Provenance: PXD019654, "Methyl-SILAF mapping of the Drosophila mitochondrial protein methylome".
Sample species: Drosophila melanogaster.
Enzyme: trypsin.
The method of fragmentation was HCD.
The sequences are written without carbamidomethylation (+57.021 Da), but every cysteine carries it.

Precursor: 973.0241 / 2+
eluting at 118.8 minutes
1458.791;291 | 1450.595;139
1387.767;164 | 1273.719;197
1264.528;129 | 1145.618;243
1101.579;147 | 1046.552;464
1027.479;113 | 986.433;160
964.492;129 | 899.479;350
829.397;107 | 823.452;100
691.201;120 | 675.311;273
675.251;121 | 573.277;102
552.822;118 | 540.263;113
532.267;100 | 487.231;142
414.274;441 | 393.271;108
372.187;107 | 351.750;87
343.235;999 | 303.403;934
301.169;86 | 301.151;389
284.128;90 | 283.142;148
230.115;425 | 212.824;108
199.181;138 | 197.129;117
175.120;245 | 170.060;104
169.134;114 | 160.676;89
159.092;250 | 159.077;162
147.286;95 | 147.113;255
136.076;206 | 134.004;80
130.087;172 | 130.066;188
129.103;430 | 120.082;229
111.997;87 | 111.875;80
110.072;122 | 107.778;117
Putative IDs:
1) SAAAWANKVFQDEIAPVK [probable, 90%]
Mods: none; Molecular formula: C89H137N23O26; Calculated monoisotopic mass: 1944.0105 Da; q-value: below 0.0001; Source protein: Acetyl-CoA acetyltransferase 1, isoform A (Acat1, Q9W3N9); Residues: 205-222; Taxon: Drosophila melanogaster; Precursor neutral mass: 1944.034 Da; Order not shown by the fragments: S1-A2, Q11-I14, P16-V17
Peak annotations:
1458.791;291 y(13) | 1450.595;139 unassigned
1387.767;164 y(12) | 1273.719;197 y(11)
1264.528;129 unassigned | 1145.618;243 y(10)
1101.579;147 unassigned | 1046.552;464 b(10)
1027.479;113 unassigned | 986.433;160 unassigned
964.492;129 precursor-17^2 | 899.479;350 b(9)
829.397;107 unassigned | 823.452;100 unassigned
691.201;120 unassigned | 675.311;273 unassigned
675.251;121 unassigned | 573.277;102 unassigned
552.822;118 unassigned | 540.263;113 b(6)-18
532.267;100 unassigned | 487.231;142 b(5)
414.274;441 y(4) | 393.271;108 unassigned
372.187;107 unassigned | 351.750;87 unassigned
343.235;999 y(3) | 303.403;934 unassigned
301.169;86 unassigned | 301.151;389 b(4)
284.128;90 unassigned | 283.142;148 b(4)-18
230.115;425 b(3) | 212.824;108 unassigned
199.181;138 unassigned | 197.129;117 PV internal
175.120;245 unassigned | 170.060;104 unassigned
169.134;114 PV-28 internal | 160.676;89 unassigned
159.092;250 imm(W) | 159.077;162 b(2)
147.286;95 unassigned | 147.113;255 y(1)
136.076;206 unassigned | 134.004;80 unassigned
130.087;172 y(1)-17 | 130.066;188 unassigned
129.103;430 y(1)-18 | 120.082;229 imm(F)
111.997;87 unassigned | 111.875;80 unassigned
110.072;122 unassigned | 107.778;117 unassigned